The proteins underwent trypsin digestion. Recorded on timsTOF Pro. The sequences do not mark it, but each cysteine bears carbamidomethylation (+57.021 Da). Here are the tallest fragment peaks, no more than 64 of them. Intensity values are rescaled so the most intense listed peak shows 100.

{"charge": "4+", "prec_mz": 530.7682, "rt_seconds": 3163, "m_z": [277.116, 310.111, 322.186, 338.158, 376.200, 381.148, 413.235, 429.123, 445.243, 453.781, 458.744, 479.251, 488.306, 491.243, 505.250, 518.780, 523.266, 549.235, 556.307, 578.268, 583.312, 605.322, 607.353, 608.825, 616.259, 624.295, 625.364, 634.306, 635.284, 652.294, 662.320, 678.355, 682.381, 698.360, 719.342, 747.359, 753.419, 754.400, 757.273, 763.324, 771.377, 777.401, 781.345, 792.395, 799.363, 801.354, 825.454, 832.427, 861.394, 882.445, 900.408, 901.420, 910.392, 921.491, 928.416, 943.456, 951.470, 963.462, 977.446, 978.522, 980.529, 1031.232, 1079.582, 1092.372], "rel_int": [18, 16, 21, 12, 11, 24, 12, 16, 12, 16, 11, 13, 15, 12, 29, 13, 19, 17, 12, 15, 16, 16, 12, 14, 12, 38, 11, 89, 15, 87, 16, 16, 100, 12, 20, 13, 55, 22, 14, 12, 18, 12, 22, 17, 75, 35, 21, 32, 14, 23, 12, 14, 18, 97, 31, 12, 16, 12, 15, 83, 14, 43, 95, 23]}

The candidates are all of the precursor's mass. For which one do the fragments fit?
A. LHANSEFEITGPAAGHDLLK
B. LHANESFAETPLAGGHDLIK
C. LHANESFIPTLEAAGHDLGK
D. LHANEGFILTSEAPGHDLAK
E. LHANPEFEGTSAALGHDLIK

Result: A, LHANSEFEITGPAAGHDLLK. Compare the matched b and y ions: 11 for A, 6 for B, 4 for C, 3 for D and 5 for E.

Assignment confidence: 0.99
What each peak is: y6 = 682.381 | y11 = 1079.582 | b6-H2O = 634.306 | b6 = 652.294 | y10 = 978.522 | b7 = 799.363 | y7 = 753.419 | b8 = 928.416 | b5-H2O = 505.250 | internal-AGHD = 381.148 | b3 = 322.186 | b5 = 523.266 | b8-H2O = 910.392 | internal-EF = 277.116 | a7 = 771.377 | internal-PAAGHD = 549.235 | internal-GHD = 310.111 | y4 = 488.306 | b6-NH3 = 635.284 | y5-H2O = 607.353 | y5 = 625.364